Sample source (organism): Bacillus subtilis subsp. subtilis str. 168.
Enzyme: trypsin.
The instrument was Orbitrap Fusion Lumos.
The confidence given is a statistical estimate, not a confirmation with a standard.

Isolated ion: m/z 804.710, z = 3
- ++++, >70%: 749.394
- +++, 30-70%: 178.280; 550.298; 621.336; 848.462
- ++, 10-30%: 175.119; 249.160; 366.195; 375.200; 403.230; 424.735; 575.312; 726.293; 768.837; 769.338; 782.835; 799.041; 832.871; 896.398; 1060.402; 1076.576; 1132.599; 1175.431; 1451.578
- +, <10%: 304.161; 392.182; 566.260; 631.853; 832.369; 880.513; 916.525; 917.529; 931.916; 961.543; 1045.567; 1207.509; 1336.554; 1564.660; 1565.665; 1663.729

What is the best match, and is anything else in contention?
IYDPHTYEGMEDLVQAFVER
ID confidence: 99%

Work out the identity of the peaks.
175.119 [y1]; 249.160 [a2]; 304.161 [y2]; 366.195 [y6-18^2]; 375.200 [y6^2]; 392.182 [b3]; 403.230 [y3]; 424.735 [y7^2]; 550.298 [y4]; 621.336 [y5]; 726.293 [b12^2]; 749.394 [y6]; 782.835 [b13^2]; 799.041 [prec-17^3]; 832.369 [b14^2]; 832.871 [b14^2 iso1]; 848.462 [y7]; 896.398 [b15^2]; 931.916 [b16^2]; 961.543 [y8]; 1076.576 [y9]; 1207.509 [b10]; 1336.554 [b11]; 1451.578 [b12]; 1564.660 [b13]; 1565.665 [b13 iso1]; 1663.729 [b14]

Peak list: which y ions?
y1, y2, y3, y4, y5, y6, y7, y8 and y9.

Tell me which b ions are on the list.
b3, b10, b11, b12, b13, b14, b15 and b16.

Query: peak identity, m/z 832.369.
The peak at m/z 832.369 belongs to b14^2, i.e. the first 14 residues (IYDPHTYEGMEDLV), charge 2+.